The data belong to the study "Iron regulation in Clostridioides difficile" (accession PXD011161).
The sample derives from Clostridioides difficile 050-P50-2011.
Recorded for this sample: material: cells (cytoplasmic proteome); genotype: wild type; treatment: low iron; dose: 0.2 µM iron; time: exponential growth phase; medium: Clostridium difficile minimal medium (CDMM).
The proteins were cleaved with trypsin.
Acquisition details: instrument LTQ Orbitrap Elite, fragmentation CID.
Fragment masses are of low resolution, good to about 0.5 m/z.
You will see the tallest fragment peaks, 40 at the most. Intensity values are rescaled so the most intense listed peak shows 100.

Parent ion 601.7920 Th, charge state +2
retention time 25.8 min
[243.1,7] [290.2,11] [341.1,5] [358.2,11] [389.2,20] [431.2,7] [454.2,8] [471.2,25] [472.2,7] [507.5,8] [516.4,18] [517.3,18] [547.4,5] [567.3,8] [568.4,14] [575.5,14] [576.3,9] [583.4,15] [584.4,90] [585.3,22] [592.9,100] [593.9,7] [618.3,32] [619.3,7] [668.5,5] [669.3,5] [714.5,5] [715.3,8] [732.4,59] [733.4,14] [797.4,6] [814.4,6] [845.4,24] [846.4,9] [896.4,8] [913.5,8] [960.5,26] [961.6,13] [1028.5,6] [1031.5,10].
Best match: GNADLNTQVDR (secure)
Formula: C47H79N17O20 | Calculated mass: 1201.5687 Da | Explained intensity: 76% | Observed mass: 1201.569 Da | Residues the ladder does not order: G1-N2
Fragment assignments:
[243.1,7](b3) [290.2,11](y2) [341.1,5](b4-17) [358.2,11](b4) [389.2,20](y3) [431.2,7](n/a) [454.2,8](b5-17) [471.2,25](b5) [472.2,7](b5 M+1) [507.5,8](y9-18^2+) [516.4,18](y9^2+) [517.3,18](y4) [547.4,5](n/a) [567.3,8](b6-18) [568.4,14](n/a) [575.5,14](n/a) [576.3,9](n/a) [583.4,15](n/a) [584.4,90](n/a) [585.3,22](b6) [592.9,100](prec-18^2+) [593.9,7](n/a) [618.3,32](y5) [619.3,7](y5 M+1) [668.5,5](n/a) [669.3,5](b7-17) [714.5,5](y6-18) [715.3,8](y6-17) [732.4,59](y6) [733.4,14](y6 M+1) [797.4,6](b8-17) [814.4,6](b8) [845.4,24](y7) [846.4,9](y7 M+1) [896.4,8](b9-17) [913.5,8](b9) [960.5,26](y8) [961.6,13](y8 M+1) [1028.5,6](b10) [1031.5,10](y9).